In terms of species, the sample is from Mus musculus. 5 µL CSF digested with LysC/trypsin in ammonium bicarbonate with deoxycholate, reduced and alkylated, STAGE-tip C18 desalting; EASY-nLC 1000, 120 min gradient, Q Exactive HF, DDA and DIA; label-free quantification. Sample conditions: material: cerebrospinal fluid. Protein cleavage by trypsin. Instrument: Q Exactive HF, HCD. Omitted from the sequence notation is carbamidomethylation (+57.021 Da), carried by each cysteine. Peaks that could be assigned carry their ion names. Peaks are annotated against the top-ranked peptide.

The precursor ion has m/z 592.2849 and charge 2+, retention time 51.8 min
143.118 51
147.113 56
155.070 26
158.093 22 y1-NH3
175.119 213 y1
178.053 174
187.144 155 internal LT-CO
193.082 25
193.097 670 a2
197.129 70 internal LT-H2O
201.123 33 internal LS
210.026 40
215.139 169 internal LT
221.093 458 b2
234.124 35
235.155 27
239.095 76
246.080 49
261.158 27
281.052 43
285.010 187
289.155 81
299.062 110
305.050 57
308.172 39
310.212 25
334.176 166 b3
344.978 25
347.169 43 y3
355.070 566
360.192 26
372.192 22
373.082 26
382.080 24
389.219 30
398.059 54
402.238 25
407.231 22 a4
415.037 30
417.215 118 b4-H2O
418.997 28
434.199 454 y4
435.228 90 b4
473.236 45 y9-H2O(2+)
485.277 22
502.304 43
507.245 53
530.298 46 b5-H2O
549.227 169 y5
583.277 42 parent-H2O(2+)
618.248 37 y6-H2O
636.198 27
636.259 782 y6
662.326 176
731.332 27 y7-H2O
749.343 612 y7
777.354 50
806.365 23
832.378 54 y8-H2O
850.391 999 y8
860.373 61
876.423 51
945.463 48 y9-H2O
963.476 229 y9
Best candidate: GYLTLSDSGDR
How sure: 0.99
PTMs: none
Elemental formula: C49H78N14O20
Theoretical neutral mass: 1182.5517 Da
Precursor error: +3.0 ppm
Explained intensity: 70%
Cleavages seen: 8 of 10
From protein: Soluble calcium-activated nucleotidase 1 (Cant1, Q8VCF1)
Location: 134-144
Measured neutral mass: 1182.555 Da